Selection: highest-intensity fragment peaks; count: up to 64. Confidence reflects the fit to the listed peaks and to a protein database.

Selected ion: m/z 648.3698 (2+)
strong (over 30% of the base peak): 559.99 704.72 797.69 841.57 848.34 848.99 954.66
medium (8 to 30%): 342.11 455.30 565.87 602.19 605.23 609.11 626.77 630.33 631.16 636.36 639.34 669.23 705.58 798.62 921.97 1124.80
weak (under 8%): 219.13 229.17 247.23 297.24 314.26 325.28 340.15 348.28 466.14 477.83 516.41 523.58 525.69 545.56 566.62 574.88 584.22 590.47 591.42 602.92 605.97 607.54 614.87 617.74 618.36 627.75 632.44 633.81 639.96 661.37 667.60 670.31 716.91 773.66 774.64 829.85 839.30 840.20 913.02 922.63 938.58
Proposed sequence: unidentified

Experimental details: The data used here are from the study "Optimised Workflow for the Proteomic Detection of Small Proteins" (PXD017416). Species of origin: Bacillus subtilis subsp. subtilis str. 168. Recorded for this sample: strain: 168 trp+; material: cells; extract: Lys-C digest; method: LTQ Orbitrap Elite, CID. The data were collected using CID fragmentation. MS2 resolution: low (0.5 m/z tolerance).